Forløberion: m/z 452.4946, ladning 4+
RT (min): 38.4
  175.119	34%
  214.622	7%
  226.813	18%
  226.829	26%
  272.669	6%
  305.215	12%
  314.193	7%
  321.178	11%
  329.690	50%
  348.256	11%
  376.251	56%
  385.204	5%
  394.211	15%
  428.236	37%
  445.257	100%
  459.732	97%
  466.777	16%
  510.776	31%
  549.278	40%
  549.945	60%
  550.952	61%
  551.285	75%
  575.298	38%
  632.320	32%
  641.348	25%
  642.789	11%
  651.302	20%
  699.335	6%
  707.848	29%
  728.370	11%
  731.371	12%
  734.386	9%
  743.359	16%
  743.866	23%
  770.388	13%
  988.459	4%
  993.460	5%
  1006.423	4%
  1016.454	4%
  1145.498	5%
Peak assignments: y(1) +R = 175.119, y(4)^2 +VNR = 272.669, y(5)^2 +N = 329.690, y(6)^2 +E = 394.211, y(7)^2 +M = 459.732, b(1) +(tmtpro)-A = 376.251, b(6)^2 = 510.776, b(7)^2 +E = 575.298, b(8)^2 +N = 632.320, y(2)-NH3 = 314.193, y(3)-NH3 = 428.236, y(3)-NH3^2 = 214.622, y(5)-NH3 = 641.348, y(5)-NH3^2 = 321.178, y(6)-NH3 = 770.388, y(6)-H2O^2 = 385.204, y(8)-NH3 = 1016.454, y(9)-NH3 = 1145.498, y(10)-NH3^2 = 651.302, y(11)-NH3^2 = 707.848, a(1) = 348.256, intact tag = 305.215
Peptide candidates:
1) (tmtpro)-AIREDMENVNRR (prob. 0.99)
Modifications: a TMTpro tag on the N-terminus | Elemental formula: C67[13C]7H128N24[15N]2O24S | Calculated mass: 1805.9491 Da | Precursor error: +0.1 ppm | Source protein: histidine kinase (Bd1657, Q6MMH4) | Measured neutral mass: 1805.949 Da | Order not shown by the fragments: I2-D5, V9-R11

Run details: The sample under study is from Bdellovibrio bacteriovorus HD100. Sample details: strain: HD100 and K-12 MG1655; material: cell pellet; genotype: wild type; medium: Ca/HEPES buffer. Proteins were cut into peptides with trypsin. Which instrument? Orbitrap Fusion Lumos.